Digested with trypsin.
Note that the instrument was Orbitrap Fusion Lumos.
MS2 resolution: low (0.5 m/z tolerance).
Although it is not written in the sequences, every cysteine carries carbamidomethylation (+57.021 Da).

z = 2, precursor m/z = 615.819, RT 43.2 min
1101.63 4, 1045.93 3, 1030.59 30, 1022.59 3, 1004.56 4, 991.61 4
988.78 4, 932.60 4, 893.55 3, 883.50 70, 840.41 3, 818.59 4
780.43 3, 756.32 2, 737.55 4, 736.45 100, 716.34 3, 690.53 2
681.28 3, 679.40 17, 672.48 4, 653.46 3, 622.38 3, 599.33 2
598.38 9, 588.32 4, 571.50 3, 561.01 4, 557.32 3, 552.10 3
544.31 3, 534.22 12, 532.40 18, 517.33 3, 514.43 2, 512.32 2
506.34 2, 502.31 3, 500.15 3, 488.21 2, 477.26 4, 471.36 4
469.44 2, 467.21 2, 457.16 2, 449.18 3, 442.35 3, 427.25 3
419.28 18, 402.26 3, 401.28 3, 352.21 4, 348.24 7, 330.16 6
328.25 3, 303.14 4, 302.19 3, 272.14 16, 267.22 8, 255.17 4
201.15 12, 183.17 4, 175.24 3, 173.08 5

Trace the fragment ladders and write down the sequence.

In neutral form, the 2+ precursor at m/z 615.819 has a mass of 1229.623 Da.

y series read C-terminus first; origin at water plus a proton (19.018):
y1 175.24: +156.22 = R
y2 272.14: +96.90 = P
y3 419.28: +147.14 = F
y4 532.40: +113.12 = L/I
y5 679.40: +147.00 = F
y6 736.45: +57.05 = G
y7 883.50: +147.05 = F
y8 1030.59: +147.09 = F
y9 1101.63: +71.04 = A
From the last y ion up to MH+: 129.00 = E

b series, read from the N-terminus, beginning at a proton (1.007):
b2 201.15: +200.14 = maybe A + E, or L/I + S, or T + V; order not shown
b3 348.24: +147.09 = F

The match is EAFFGFLFPR (calculated mass 1229.623 Da). Caveat: nothing in these steps tells L from I.

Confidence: high
Peaks accounted for:
- 173.08: a2
- 175.24: y1
- 183.17: b2-H2O
- 201.15: b2
- 255.17: y2-NH3
- 272.14: y2
- 330.16: b3-H2O
- 348.24: b3
- 401.28: y3-H2O
- 402.26: y3-NH3
- 419.28: y3
- 467.21: a4
- 477.26: b4-H2O
- 514.43: y4-H2O
- 532.40: y4
- 534.22: b5-H2O
- 679.40: y5
- 681.28: b6-H2O
- 736.45: y6
- 737.55: y6 isotope
- 883.50: y7
- 1030.59: y8
- 1101.63: y9